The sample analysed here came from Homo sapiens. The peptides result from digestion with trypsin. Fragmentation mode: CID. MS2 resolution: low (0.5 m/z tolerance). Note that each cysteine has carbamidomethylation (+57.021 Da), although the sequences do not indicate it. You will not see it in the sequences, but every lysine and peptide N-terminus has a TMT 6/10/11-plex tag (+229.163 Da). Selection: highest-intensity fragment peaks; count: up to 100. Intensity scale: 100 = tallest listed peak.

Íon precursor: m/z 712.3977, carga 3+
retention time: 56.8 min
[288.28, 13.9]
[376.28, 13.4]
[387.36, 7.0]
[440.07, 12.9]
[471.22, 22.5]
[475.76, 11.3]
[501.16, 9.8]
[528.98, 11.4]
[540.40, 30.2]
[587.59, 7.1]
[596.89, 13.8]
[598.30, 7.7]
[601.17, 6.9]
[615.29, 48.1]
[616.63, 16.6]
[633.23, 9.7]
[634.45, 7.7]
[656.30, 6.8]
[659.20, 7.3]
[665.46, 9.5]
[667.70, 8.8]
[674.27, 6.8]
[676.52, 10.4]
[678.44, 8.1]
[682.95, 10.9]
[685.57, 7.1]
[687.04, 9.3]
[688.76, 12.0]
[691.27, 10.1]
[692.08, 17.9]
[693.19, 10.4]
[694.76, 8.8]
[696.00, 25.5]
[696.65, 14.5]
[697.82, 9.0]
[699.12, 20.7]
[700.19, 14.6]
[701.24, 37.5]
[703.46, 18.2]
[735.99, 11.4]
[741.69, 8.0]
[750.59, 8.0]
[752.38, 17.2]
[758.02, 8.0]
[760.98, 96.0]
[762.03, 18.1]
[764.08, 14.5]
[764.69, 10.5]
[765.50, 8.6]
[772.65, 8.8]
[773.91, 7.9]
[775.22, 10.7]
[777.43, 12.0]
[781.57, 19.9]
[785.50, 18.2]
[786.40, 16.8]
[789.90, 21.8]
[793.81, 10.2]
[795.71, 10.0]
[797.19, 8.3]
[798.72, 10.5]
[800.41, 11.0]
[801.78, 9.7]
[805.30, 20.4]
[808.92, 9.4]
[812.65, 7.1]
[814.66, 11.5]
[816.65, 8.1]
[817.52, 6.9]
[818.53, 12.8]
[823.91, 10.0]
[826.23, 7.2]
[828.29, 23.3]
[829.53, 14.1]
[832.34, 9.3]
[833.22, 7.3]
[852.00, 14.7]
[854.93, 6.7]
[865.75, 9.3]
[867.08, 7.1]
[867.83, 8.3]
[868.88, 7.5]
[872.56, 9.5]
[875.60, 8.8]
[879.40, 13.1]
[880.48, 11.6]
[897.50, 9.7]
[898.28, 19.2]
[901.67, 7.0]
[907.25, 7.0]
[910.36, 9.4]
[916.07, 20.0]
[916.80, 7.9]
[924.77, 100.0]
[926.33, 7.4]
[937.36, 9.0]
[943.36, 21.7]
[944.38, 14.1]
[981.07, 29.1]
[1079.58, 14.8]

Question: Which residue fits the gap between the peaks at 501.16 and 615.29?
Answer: A residue mass of 114.04, that of asparagine (N), matches the observed gap of 114.13.

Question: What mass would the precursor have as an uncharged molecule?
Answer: 2134.171 Da [(m/z − 1.00728) × 3].

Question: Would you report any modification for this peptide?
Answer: No, none to report.

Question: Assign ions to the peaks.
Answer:
| m/z | ion |
|---|---|
| 288.28 | y2+ |
| 387.36 | y3+ |
| 471.22 | b2+ |
| 501.16 | y4+ |
| 528.98 | y9++ |
| 540.40 | b8++ or a3+ |
| 596.89 | b9++ |
| 598.30 | y5-NH3+ |
| 615.29 | y5+ |
| 665.46 | b4+ |
| 735.99 | y13++ |
| 760.98 | b12++ |
| 828.29 | y7+ |
| 879.40 | b6+ |
| 924.77 | b15++ |
| 943.36 | y8+ |
| 944.38 | y8+ iso1 |
| 981.07 | b16++ |
| 1079.58 | b8+ |

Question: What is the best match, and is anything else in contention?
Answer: QLPPVDAELDNVNNVLR, 0.99

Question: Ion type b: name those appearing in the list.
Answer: b2, b4, b6, b8, b9, b12, b15 and b16.

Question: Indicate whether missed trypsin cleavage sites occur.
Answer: No.

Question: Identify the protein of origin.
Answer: Prominin-1 (PROM1, O43490), residues 334 to 350.

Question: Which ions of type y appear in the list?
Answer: y2, y3, y4, y5, y7, y8, y9 and y13.